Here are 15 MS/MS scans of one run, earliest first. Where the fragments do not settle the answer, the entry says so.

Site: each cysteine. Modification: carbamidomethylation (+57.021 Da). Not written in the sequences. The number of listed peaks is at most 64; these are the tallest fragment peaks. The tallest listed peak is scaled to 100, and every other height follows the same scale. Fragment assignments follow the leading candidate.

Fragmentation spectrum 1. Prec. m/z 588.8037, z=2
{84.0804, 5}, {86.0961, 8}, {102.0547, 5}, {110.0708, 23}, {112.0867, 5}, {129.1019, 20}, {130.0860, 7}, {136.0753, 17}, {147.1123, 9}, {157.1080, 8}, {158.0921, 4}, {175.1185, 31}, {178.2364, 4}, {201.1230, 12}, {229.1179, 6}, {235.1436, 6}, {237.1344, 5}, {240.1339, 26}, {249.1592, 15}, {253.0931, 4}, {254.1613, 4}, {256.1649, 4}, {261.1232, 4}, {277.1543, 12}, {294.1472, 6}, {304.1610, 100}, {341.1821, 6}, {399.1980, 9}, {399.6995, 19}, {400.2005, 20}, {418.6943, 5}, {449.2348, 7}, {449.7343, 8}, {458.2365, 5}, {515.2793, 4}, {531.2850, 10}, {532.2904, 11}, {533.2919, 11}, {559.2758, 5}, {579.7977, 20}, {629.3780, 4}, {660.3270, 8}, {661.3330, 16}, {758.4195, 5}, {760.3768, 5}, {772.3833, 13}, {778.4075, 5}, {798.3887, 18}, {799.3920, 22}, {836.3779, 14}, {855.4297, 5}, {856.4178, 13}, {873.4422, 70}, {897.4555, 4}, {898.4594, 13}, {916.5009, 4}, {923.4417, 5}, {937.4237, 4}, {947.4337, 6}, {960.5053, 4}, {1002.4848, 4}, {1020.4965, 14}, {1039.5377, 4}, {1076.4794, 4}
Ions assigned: none made
Rank 1: not identified

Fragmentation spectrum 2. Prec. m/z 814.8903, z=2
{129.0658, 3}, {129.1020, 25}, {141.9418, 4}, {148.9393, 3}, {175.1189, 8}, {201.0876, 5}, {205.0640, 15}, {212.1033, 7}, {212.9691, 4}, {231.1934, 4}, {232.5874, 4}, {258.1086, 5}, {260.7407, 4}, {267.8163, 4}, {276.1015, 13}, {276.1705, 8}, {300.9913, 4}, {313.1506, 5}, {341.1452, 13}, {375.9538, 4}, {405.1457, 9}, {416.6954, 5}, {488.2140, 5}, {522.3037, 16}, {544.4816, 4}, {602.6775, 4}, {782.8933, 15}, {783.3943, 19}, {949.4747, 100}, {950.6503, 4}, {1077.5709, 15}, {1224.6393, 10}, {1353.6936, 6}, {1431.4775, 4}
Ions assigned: none made
Rank 1: no reliable match

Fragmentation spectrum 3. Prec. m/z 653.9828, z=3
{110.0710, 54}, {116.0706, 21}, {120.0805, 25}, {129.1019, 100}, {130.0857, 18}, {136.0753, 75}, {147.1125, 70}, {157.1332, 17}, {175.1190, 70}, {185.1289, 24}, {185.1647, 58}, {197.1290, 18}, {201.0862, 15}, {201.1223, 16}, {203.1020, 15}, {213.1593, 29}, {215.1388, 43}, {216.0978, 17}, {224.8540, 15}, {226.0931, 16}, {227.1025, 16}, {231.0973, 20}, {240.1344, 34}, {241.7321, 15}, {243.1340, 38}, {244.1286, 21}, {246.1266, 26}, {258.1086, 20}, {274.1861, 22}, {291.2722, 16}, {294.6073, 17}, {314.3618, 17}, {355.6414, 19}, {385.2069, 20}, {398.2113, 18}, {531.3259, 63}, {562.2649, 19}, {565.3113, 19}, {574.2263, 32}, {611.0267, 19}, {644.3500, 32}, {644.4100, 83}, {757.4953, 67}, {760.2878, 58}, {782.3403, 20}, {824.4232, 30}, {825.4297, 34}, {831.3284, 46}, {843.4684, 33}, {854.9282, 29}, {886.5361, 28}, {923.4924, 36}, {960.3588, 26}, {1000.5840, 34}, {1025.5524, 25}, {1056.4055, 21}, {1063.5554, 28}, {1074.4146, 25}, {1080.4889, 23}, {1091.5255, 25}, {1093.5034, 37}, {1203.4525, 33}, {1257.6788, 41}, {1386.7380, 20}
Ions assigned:
y1: 175.1190
y2: 274.1861
y4: 531.3259
y5: 644.4100
y6: 757.4953
y7: 886.5361
y8: 1000.5840
y9^2: 565.3113
y11: 1257.6788
y12: 1386.7380
b5: 574.2263
b7: 760.2878
b8: 831.3284
b9: 960.3588
b10: 1074.4146
b11: 1203.4525
b10-H2O: 1056.4055
int AE: 201.0862
int TE-CO: 203.1020
int EL-CO: 215.1388
int TE: 231.0973
int EL: 243.1340
int EGA: 258.1086
H immonium: 110.0710
Y immonium: 136.0753
Rank 1: HN(+0.98)GYTEGAENELIEKVR (confidence 0.85)

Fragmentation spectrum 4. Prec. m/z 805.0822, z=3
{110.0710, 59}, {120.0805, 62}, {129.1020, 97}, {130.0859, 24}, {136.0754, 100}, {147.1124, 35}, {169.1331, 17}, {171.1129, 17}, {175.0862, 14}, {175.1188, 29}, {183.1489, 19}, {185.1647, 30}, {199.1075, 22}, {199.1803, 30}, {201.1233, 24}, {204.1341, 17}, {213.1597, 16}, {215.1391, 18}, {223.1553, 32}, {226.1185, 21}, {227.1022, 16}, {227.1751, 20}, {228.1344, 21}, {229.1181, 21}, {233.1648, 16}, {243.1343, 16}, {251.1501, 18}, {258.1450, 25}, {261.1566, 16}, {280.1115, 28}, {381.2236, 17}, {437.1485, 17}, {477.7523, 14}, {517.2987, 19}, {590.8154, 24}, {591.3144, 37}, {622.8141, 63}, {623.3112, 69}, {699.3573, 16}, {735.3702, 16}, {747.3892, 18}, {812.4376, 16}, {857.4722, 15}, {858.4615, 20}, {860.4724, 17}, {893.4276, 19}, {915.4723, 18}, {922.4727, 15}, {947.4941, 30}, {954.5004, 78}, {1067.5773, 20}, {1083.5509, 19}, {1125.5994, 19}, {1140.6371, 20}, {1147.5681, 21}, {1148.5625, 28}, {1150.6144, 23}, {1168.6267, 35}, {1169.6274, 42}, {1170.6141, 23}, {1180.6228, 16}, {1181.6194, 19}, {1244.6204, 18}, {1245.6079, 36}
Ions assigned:
y1: 147.1124
y6: 735.3702
y10: 1147.5681
y11: 1244.6204
y11^2: 622.8141
b8: 954.5004
b8^2: 477.7523
b9: 1067.5773
b10: 1168.6267
y1-H2O: 129.1020
y1-NH3: 130.0859
y2-H2O: 258.1450
y8-CH4SO: 857.4722
y11-CH4SO: 1180.6228
y11-CH4SO^2: 590.8154
y20-NH3^2: 1148.5625
b10-H2O: 1150.6144
a10: 1140.6371
y11-CH4SO^2 iso1: 591.3144
y11^2 iso1: 623.3112
b10 iso1: 1169.6274
y11-CH4SO iso1: 1181.6194
Rank 1: VNRVELQDITPPESVLQAM(+15.99)EK as its M+1 isotope (confidence 0.70)

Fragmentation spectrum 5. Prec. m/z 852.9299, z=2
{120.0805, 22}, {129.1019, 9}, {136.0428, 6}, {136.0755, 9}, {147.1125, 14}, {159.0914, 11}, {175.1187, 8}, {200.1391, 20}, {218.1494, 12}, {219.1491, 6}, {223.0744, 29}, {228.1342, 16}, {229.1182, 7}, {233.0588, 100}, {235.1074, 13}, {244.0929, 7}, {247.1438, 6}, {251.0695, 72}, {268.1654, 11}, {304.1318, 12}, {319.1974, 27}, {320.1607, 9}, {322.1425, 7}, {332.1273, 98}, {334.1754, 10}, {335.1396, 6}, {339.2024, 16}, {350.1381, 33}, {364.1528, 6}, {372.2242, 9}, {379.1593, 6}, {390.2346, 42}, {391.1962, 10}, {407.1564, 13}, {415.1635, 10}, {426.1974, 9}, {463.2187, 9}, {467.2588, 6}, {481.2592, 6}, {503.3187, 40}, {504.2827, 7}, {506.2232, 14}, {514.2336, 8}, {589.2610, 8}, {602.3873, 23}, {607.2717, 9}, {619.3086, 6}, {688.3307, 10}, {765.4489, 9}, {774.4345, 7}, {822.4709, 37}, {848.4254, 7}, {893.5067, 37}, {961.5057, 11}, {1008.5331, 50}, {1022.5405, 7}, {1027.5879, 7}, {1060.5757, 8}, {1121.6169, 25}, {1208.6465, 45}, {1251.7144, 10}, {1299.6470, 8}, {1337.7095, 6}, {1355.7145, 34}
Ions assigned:
y1: 147.1125
y2: 218.1494
y3: 319.1974
y4: 390.2346
y5: 503.3187
y6: 602.3873
y7: 765.4489
y8: 822.4709
y9: 893.5067
y10: 1008.5331
y11: 1121.6169
y12: 1208.6465
y13: 1355.7145
b2: 251.0695
b3: 350.1381
y1-H2O: 129.1019
y2-H2O: 200.1391
y4-H2O: 372.2242
y13-H2O: 1337.7095
b2-H2O: 233.0588
b3-H2O: 332.1273
a1: 136.0428
a2: 223.0744
a3: 322.1425
int VF-CO: 219.1491
int LD: 229.1182
int FS: 235.1074
int DAG: 244.0929
int VF: 247.1438
int GYV: 320.1607
int SVF: 334.1754
int AGYV: 391.1962
int DAGY: 407.1564
int FSLD: 463.2187
F immonium: 120.0805
Y immonium: 136.0755
Rank 1: M(+31.99)SVFSLDAGYVIATAK (confidence 0.90)

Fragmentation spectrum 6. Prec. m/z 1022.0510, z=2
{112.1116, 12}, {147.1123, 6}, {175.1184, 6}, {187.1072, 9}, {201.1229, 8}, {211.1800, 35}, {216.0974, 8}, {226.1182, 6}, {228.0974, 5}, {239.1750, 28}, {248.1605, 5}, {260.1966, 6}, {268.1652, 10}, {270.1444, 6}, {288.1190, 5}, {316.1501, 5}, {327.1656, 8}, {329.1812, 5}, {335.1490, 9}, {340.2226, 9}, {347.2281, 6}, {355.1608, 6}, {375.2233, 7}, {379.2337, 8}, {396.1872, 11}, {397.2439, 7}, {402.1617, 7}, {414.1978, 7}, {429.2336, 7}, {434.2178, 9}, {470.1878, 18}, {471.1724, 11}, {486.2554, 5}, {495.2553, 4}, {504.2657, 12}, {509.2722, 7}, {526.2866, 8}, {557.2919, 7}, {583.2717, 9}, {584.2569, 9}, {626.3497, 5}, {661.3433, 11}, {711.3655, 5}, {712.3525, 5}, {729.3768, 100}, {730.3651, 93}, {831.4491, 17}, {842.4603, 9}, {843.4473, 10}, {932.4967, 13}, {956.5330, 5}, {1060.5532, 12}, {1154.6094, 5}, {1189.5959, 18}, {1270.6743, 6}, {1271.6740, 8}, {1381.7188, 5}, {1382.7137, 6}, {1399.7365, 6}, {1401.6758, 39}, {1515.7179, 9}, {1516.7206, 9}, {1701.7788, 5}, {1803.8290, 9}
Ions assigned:
y1: 147.1123
y2: 260.1966
y3: 375.2233
y4: 504.2657
y6: 730.3651
y7: 843.4473
y8: 956.5330
y11: 1271.6740
y12: 1399.7365
b2: 187.1072
y4-H2O: 486.2554
y6-H2O: 712.3525
y12-H2O: 1381.7188
y12-NH3: 1382.7137
b3-H2O: 268.1652
b7-H2O: 626.3497
int SDI: 316.1501
int SIQ: 329.1812
int SDIL: 429.2336
int PQ(+0.98)ED: 471.1724
int PQ(+0.98)EDL: 584.2569
Rank 1: VSVTGSIQSDILIPQ(+0.98)EDLK (confidence 0.60)

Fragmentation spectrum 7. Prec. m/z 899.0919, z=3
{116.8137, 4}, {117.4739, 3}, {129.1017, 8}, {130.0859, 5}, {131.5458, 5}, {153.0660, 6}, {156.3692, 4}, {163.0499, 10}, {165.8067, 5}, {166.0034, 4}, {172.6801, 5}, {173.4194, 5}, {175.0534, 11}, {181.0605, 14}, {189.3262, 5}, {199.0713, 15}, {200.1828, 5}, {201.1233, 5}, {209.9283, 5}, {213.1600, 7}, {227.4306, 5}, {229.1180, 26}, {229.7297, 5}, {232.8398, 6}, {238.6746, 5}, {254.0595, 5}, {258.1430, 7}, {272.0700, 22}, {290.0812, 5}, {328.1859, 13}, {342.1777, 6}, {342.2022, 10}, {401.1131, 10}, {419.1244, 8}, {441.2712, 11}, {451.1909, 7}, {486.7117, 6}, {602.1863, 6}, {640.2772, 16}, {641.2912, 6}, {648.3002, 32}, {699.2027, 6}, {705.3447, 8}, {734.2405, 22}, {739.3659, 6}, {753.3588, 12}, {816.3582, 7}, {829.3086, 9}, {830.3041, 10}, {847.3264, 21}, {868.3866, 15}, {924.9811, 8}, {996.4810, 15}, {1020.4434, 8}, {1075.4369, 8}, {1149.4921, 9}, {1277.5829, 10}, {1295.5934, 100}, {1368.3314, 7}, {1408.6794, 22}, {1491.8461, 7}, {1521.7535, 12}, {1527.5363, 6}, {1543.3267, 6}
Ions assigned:
y5: 640.2772
y6: 753.3588
y7: 868.3866
y8: 996.4810
y11: 1295.5934
y11^2: 648.3002
y12: 1408.6794
y13: 1521.7535
y16^2: 924.9811
b2: 290.0812
b3: 419.1244
b6: 734.2405
b7: 847.3264
b9: 1075.4369
y1-H2O: 129.1017
y1-NH3: 130.0859
y2-H2O: 258.1430
y11-H2O: 1277.5829
b2-H2O: 272.0700
b3-H2O: 401.1131
b5-H2O: 602.1863
b7-H2O: 829.3086
b7-NH3: 830.3041
a1: 175.0534
int VE-CO: 201.1233
int IV: 213.1600
int VE: 229.1180
int VEV: 328.1859
int NNI: 342.1777
int IVE: 342.2022
int IVEV: 441.2712
Rank 1: (+42.01)-CSESNNIVEVIIPSDKDLCGFEK (confidence 0.90)

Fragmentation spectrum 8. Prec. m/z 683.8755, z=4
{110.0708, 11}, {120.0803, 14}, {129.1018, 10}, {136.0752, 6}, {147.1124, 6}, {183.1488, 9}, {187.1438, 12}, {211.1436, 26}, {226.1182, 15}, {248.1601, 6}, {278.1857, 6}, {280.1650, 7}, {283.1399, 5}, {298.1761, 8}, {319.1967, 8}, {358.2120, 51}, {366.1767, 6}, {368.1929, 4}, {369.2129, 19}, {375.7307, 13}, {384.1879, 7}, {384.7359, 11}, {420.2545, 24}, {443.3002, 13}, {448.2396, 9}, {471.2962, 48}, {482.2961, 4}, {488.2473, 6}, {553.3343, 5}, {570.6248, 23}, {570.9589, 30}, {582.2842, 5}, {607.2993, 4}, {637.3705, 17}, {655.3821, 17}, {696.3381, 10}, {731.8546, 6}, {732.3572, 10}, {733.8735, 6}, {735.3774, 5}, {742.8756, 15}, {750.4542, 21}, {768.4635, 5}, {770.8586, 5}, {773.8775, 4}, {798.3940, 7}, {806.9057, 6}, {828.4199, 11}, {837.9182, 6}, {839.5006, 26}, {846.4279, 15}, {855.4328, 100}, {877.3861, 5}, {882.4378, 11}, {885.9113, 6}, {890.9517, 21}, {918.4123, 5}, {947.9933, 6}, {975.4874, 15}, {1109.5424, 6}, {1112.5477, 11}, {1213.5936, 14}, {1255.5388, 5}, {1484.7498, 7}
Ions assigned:
y1: 147.1124
y2: 248.1601
y3: 319.1967
y4: 448.2396
y8: 828.4199
y9: 975.4874
y9^2: 488.2473
y10: 1112.5477
y11: 1213.5936
y11^2: 607.2993
y14: 1484.7498
y14^2: 742.8756
y15^2: 806.9057
y16^2: 855.4328
y16^3: 570.6248
y17^2: 890.9517
b2: 211.1436
b3: 358.2120
b4: 471.2962
b6: 655.3821
b7: 768.4635
b8: 839.5006
y1-H2O: 129.1018
y14-H2O^2: 733.8735
y15-NH3^2: 798.3940
y16-H2O^2: 846.4279
y17-NH3^2: 882.4378
b6-H2O: 637.3705
b7-H2O: 750.4542
a2: 183.1488
a4: 443.3002
int PQ: 226.1182
int LPS-H2O: 280.1650
int PQG: 283.1399
int LPS: 298.1761
int HVE: 366.1767
int PSLA: 369.2129
int PQGT: 384.1879
int PSLAL: 482.2961
int PSLALA: 553.3343
H immonium: 110.0708
F immonium: 120.0803
y16^3 iso1: 570.9589
Rank 1: (+26.02)-LAFLPSLALAPQGTITHFGSHVEATK (confidence 0.90)

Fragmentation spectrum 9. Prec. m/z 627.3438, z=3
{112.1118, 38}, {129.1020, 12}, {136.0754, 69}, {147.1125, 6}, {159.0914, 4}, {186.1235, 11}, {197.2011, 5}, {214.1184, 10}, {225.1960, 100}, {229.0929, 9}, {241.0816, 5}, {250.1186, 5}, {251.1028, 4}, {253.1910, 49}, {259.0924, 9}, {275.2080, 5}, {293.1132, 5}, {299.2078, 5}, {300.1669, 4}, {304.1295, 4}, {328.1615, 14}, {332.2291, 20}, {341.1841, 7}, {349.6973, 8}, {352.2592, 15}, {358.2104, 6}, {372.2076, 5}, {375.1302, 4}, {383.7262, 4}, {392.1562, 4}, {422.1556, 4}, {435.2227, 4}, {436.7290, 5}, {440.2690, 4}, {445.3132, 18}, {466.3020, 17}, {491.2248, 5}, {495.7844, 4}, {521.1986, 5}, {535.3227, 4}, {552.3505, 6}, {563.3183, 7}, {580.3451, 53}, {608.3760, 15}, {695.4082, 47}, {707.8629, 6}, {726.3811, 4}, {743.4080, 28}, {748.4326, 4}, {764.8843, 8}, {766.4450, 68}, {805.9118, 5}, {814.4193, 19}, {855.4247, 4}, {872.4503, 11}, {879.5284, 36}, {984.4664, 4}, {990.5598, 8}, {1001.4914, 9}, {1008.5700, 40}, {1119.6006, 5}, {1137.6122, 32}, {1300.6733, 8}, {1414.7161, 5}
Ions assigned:
y1: 147.1125
y2: 275.2080
y3: 332.2291
y4: 445.3132
y5: 608.3760
y6: 695.4082
y7: 766.4450
y7^2: 383.7262
y8: 879.5284
y8^2: 440.2690
y9: 1008.5700
y10: 1137.6122
y11: 1300.6733
y12: 1414.7161
y12^2: 707.8629
y13^2: 764.8843
y14^2: 814.4193
b2: 253.1910
b3: 352.2592
b4: 466.3020
b5: 580.3451
b6: 743.4080
b7: 872.4503
b8: 1001.4914
y1-H2O: 129.1020
y7-H2O: 748.4326
y9-H2O: 990.5598
y9-H2O^2: 495.7844
y10-H2O: 1119.6006
y14-NH3^2: 805.9118
b5-NH3: 563.3183
b6-NH3: 726.3811
b7-NH3: 855.4247
b8-NH3: 984.4664
a1: 112.1118
a2: 225.1960
a5: 552.3505
int GK: 186.1235
int VN: 214.1184
int NN: 229.0929
int EE-H2O: 241.0816
int SY: 251.1028
int EE: 259.0924
int YE: 293.1132
int LGK: 299.2078
int VNN: 328.1615
int NNY: 392.1562
int YEE: 422.1556
int LASY: 435.2227
int VNNY: 491.2248
int NNYE: 521.1986
Y immonium: 136.0754
Rank 1: (+26.02)-LIVNNYEELASYLGKK (confidence 0.85)

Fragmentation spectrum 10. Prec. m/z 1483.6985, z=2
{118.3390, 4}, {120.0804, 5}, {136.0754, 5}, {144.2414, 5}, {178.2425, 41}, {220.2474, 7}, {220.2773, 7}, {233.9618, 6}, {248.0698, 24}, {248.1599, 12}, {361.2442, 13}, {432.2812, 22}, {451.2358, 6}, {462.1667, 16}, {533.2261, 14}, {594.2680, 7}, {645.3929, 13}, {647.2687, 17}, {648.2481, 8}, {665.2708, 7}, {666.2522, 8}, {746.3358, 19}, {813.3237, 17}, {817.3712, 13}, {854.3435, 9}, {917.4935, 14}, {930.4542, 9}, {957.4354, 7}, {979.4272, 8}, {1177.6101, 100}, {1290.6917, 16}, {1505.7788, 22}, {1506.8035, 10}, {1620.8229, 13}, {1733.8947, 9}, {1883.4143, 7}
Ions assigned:
y2: 248.1599
y3: 361.2442
y4: 432.2812
y6: 645.3929
y8: 917.4935
y10: 1177.6101
y11: 1290.6917
y14: 1505.7788
y15: 1620.8229
y16: 1733.8947
b2: 248.0698
b4: 462.1667
b6: 666.2522
b7: 813.3237
b6-H2O: 648.2481
int PYE(+14.02)E: 533.2261
int PYE(+14.02)EN: 647.2687
int PYE(+14.02)ENV: 746.3358
F immonium: 120.0804
Y immonium: 136.0754
Rank 1: SCVDFGFSSVM(+15.99)IDGSALPYE(+14.02)ENVALTK (confidence 0.45); SCVDFGFSSVM(+15.99)IDGSALPYEE(+14.02)NVALTK (confidence 0.45)
Positional isomers that this scan does not fully resolve.

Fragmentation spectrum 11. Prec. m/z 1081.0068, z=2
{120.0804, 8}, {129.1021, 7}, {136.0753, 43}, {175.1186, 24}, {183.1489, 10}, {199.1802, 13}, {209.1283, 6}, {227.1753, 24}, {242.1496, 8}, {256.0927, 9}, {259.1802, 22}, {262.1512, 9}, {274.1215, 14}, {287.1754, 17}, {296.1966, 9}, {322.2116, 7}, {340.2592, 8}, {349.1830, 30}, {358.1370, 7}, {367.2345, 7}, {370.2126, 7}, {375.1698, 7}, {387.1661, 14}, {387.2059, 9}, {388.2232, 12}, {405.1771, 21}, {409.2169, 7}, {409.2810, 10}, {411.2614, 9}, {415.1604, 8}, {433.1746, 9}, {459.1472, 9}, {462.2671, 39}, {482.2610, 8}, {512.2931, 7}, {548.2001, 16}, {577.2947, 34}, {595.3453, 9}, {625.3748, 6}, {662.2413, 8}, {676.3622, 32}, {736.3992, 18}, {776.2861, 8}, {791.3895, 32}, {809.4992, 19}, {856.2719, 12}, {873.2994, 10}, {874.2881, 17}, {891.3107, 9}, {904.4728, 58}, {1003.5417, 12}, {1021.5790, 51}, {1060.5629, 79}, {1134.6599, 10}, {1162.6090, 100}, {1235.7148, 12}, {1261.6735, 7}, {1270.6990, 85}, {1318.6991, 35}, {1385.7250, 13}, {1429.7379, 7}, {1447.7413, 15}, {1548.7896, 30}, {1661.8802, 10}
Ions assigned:
y1: 175.1186
y2: 262.1512
y3: 349.1830
y4: 462.2671
y5: 577.2947
y6: 676.3622
y7: 791.3895
y8: 904.4728
y9: 1003.5417
y10: 1060.5629
y12: 1270.6990
y13: 1385.7250
b4: 433.1746
b5: 548.2001
b6: 662.2413
b7: 776.2861
b8: 891.3107
b4-H2O: 415.1604
b8-H2O: 873.2994
b8-NH3: 874.2881
a4: 405.1771
int PIGV: 367.2345
int DNND: 459.1472
int PIGVLD: 595.3453
Y immonium: 136.0753
Rank 1: (-18.01)-EGTYDNNDPIGVLDVDISSR (confidence 0.65)

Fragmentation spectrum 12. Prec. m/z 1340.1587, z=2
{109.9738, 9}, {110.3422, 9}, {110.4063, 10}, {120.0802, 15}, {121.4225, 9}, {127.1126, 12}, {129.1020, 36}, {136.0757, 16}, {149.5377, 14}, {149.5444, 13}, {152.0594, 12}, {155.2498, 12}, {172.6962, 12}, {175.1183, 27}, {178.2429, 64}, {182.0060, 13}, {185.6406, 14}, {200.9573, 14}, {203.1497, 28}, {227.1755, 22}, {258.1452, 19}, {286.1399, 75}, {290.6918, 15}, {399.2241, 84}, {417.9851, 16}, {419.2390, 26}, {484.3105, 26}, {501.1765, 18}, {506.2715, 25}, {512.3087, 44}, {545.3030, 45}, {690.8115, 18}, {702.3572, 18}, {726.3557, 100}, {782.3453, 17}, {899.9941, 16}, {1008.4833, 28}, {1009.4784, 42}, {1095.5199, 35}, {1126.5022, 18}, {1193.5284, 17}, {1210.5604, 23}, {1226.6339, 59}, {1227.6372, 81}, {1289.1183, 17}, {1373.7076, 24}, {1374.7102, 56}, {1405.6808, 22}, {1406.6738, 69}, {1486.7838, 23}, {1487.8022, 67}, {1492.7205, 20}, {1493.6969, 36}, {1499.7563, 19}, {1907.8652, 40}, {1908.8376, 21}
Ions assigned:
y1: 175.1183
y3: 419.2390
y4: 506.2715
y6: 726.3557
y9: 1009.4784
y11: 1210.5604
y13: 1406.6738
y14: 1493.6969
y18: 1907.8652
b3: 286.1399
b4: 399.2241
b5: 512.3087
y11-NH3: 1193.5284
a3: 258.1452
a5: 484.3105
int II: 227.1755
F immonium: 120.0802
Y immonium: 136.0757
Rank 1: DGIILLFGNNESPVNSPAN(+0.98)GYSPFR (confidence 0.70); DGIILLFGNNESPVN(+0.98)SPANGYSPFR (confidence 0.30)
Positional isomers that this scan does not fully resolve.

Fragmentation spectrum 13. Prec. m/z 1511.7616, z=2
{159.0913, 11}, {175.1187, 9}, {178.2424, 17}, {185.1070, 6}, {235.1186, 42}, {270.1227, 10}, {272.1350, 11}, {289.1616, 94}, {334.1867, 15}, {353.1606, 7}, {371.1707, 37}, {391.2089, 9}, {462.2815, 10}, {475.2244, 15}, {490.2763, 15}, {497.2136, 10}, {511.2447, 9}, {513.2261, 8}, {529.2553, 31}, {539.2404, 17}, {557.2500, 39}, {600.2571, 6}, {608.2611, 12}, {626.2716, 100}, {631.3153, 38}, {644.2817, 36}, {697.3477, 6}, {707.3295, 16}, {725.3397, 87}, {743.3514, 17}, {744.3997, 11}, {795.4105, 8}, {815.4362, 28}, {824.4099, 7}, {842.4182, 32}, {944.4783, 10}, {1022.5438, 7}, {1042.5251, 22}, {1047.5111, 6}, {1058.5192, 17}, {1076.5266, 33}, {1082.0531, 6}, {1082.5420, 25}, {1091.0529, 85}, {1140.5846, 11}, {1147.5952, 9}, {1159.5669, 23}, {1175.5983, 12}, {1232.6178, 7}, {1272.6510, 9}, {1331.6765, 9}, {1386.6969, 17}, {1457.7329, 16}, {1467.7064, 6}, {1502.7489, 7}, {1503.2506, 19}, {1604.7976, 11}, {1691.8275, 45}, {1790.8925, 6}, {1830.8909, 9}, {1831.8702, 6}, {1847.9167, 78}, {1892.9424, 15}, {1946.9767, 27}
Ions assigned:
y1: 175.1187
y2: 289.1616
y4: 475.2244
y6: 631.3153
y7: 744.3997
y8: 815.4362
y9: 944.4783
y10: 1058.5192
y11: 1159.5669
y12: 1272.6510
y13: 1386.6969
y14: 1457.7329
y15: 1604.7976
y16: 1691.8275
y17: 1790.8925
y18: 1847.9167
y19: 1946.9767
y20^2: 1042.5251
y21^2: 1091.0529
y22^2: 1140.5846
b2: 270.1227
b3: 371.1707
b4: 557.2500
b5: 644.2817
b6: 743.3514
b7: 842.4182
b9: 1076.5266
b10: 1175.5983
b11: 1232.6178
b12: 1331.6765
y2-NH3: 272.1350
y18-NH3: 1830.8909
y21-H2O^2: 1082.0531
y21-NH3^2: 1082.5420
b3-H2O: 353.1606
b4-H2O: 539.2404
b5-H2O: 626.2716
b6-H2O: 725.3397
b7-H2O: 824.4099
a1: 185.1070
a4: 529.2553
a10: 1147.5952
prec-H2O^2: 1502.7489
prec-NH3^2: 1503.2506
int PH: 235.1186
int VPH: 334.1867
int PHVG: 391.2089
int PHVGV: 490.2763
W immonium: 159.0913
Rank 1: (+26.02)-WGTWSVVPHVGVSFANLTNEAIGVADNR (confidence 0.90)

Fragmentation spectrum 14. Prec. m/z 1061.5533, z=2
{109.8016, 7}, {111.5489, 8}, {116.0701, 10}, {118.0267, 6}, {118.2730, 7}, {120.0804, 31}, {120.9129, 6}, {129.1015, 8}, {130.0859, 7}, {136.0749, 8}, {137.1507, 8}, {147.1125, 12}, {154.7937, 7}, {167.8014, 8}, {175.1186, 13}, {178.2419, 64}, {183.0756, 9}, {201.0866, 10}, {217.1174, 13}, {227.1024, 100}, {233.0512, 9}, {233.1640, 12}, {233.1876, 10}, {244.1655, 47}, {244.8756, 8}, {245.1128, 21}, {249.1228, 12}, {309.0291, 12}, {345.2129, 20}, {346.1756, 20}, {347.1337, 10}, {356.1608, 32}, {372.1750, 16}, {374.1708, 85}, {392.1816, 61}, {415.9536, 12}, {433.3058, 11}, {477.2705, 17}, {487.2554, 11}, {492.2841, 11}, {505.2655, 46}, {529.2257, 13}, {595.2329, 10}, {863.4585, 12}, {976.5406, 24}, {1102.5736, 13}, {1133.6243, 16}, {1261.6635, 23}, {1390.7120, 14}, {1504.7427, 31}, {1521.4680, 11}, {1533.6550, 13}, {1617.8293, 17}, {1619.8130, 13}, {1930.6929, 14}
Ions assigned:
y1: 147.1125
y2: 244.1655
y3: 345.2129
y4: 492.2841
y7: 863.4585
y8: 976.5406
y11: 1261.6635
y12: 1390.7120
y13: 1504.7427
y14: 1617.8293
b2: 245.1128
b3: 392.1816
b4: 505.2655
y1-H2O: 129.1015
y1-NH3: 130.0859
b2-H2O: 227.1024
b3-H2O: 374.1708
b4-H2O: 487.2554
a1: 116.0701
a2: 217.1174
a4: 477.2705
int TF: 249.1228
int FTP: 346.1756
int IEE: 372.1750
F immonium: 120.0804
Rank 1: (+42.01)-TTFIINEEGVIEEIFTPK (confidence 0.85)

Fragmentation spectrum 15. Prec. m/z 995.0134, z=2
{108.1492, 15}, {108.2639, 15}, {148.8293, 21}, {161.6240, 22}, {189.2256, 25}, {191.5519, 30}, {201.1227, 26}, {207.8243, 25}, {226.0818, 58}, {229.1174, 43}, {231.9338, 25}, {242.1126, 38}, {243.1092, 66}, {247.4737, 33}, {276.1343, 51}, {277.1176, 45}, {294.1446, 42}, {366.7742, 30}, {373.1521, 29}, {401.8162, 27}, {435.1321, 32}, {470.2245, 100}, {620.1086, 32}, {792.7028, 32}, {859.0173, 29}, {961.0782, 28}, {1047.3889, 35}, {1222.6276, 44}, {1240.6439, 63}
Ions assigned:
y2: 294.1446
b3: 242.1126
b5: 470.2245
b12: 1240.6439
y2-H2O: 276.1343
y2-NH3: 277.1176
b12-H2O: 1222.6276
Rank 1: (+42.01)-AAGLDIKDVLSDIVENQF (confidence 0.40)

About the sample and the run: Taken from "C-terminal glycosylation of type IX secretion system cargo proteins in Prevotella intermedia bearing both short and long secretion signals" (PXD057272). Organism: Prevotella intermedia ATCC 25611 = DSM 20706. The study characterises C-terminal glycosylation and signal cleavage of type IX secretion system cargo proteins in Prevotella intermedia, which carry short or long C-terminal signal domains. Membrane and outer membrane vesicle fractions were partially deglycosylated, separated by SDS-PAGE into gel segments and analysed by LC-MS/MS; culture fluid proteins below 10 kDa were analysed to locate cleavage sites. Digestion protease: trypsin. MS instrument: Orbitrap Fusion Lumos.